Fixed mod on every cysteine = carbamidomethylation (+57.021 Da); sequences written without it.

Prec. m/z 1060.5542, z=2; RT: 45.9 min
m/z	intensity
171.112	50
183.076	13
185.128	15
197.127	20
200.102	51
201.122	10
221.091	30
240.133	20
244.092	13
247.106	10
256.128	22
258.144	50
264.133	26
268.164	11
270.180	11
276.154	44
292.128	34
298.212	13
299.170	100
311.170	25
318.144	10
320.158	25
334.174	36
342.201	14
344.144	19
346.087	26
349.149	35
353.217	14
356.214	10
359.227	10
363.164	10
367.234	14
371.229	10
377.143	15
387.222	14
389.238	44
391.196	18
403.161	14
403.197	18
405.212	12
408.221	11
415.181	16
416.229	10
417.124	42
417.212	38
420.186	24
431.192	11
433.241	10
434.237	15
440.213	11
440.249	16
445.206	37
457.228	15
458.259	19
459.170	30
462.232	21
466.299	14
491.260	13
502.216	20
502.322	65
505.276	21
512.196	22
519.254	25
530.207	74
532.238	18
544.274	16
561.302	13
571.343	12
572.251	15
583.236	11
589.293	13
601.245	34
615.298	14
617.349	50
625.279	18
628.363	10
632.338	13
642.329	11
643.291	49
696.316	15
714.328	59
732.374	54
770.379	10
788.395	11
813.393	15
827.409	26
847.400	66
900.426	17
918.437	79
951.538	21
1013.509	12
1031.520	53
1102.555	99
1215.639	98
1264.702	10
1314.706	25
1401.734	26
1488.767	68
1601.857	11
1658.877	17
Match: VAQYGISSVIALADDDLIEK
Certainty: 0.99
Mods: none
Calculated mass: 2119.1049 Da
Intensity explained: 63%
Cleavages seen: 17 of 19
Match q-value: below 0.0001
From protein: Uncharacterized protein (Fjoh_0504, A5FMM2)
Position in protein: 26-45
Taxon: Flavobacterium johnsoniae
Neutral mass: 2119.094 Da
Ion assignments:
y2: 276.15
y3: 389.24
y4: 502.32
y5: 617.35
y6: 732.37
y7: 847.40
y8: 918.44
y9: 1031.52
y10: 1102.56
y11: 1215.64
y12: 1314.71
y13: 1401.73
y14: 1488.77
y15: 1601.86
y16: 1658.88
b2: 171.11
b3: 299.17
b4: 462.23
b5: 519.25
b6: 632.34
y2-H2O: 258.14
y3-H2O: 371.23
y8-H2O: 900.43
y9-H2O: 1013.51
b4-NH3: 445.21
b8-H2O: 788.40
a4: 434.24
a5: 491.26
internal-IA: 185.13
internal-AQ: 200.10
internal-IS: 201.12
internal-YG: 221.09
internal-QY-CO: 264.13
internal-QY: 292.13
internal-IAL: 298.21
internal-YGI: 334.17
internal-DLI: 342.20
internal-DDL: 344.14
internal-DDD: 346.09
internal-QYG: 349.15
internal-LIE: 356.21
internal-AQY: 363.16
internal-ISSV: 387.22
internal-LADD: 415.18
internal-ADDD: 417.12
internal-AQYG: 420.19
internal-DDLI: 457.23
internal-DDDL: 459.17

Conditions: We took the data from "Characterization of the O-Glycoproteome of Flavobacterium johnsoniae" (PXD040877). The biological material was derived from Flavobacterium johnsoniae UW101. Sample conditions: strain: UW101; material: soluble fraction; extract: SDS-PAGE gel bands, trypsin digest. Digestion of the proteins employed trypsin. MS instrument: Orbitrap Fusion Lumos.